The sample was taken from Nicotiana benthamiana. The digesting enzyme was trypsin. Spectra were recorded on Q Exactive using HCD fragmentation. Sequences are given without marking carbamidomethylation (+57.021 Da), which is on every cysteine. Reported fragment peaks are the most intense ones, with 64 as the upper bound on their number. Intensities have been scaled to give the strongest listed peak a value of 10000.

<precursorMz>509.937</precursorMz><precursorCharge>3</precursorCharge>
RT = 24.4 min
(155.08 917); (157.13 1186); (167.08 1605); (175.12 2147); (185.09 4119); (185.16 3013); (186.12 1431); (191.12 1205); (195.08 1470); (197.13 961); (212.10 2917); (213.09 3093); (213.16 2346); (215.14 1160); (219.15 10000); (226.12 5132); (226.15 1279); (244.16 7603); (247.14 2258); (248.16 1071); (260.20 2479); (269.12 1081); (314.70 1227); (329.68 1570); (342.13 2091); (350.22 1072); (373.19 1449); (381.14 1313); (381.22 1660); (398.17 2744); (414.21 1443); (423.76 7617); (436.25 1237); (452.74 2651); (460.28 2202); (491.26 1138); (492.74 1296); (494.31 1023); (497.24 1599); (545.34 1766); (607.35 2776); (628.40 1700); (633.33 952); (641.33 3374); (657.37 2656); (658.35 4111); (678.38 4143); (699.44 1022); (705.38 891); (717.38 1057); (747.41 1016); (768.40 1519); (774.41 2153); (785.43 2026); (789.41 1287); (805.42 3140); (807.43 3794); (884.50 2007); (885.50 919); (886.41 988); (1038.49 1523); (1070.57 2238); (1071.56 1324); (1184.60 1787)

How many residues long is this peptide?
Length: 13 residues.

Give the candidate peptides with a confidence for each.
VFPNGEVQYLHPK, confident, 99%

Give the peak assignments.
191.12 y3^2+; 219.15 a2; 226.15 y2-H2O; 244.16 y2; 247.14 b2; 269.12 internal PNG; 398.17 internal PNGE; 414.21 internal YLH; 494.31 y4; 497.24 internal PNGEV; 641.33 y11^2+; 657.37 y5; 768.40 y6-NH3; 785.43 y6; 884.50 y7; 1070.57 y9; 1184.60 y10

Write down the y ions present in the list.
y2, y3, y4, y5, y6, y7, y9, y10 and y11.

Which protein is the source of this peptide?
Photosystem I reaction center subunit II, chloroplastic (psaD, P29302, Nicotiana sylvestris), residues 151 to 163; number of other genes with the same peptide: 3.

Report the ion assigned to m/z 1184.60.
The annotation at m/z 1184.60 is y10, which stands for the last 10 residues (NGEVQYLHPK), charge 1+.